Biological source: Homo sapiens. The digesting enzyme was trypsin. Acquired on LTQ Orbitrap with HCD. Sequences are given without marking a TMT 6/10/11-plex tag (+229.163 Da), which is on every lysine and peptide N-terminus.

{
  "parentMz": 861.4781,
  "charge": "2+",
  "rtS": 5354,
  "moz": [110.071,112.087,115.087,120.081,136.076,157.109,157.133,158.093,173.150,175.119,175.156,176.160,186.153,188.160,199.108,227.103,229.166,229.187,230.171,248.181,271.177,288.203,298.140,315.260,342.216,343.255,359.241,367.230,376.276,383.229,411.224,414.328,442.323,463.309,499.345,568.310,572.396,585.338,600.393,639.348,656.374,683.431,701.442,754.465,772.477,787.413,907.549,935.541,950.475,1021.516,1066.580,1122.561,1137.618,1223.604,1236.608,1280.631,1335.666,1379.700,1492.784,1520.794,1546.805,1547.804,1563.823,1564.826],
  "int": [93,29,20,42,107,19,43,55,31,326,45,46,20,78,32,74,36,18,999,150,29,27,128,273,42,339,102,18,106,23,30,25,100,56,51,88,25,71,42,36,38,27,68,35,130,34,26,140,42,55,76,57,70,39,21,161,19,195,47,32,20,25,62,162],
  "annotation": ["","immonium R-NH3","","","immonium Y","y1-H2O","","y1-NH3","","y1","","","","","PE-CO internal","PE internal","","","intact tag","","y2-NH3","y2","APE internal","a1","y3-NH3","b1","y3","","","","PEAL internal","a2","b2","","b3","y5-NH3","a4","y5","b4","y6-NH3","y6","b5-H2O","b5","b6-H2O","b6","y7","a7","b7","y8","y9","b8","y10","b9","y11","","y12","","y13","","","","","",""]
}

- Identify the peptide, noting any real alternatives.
  IVGTTAYMAPEALR, probability 99%

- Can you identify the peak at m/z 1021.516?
  The signal at m/z 1021.516 is annotated y9: the last 9 residues (AYMAPEALR), charge 1+.

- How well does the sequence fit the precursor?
  The m/z should be 861.4765 in theory, so the error is +1.8 ppm.

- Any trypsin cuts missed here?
  There are none.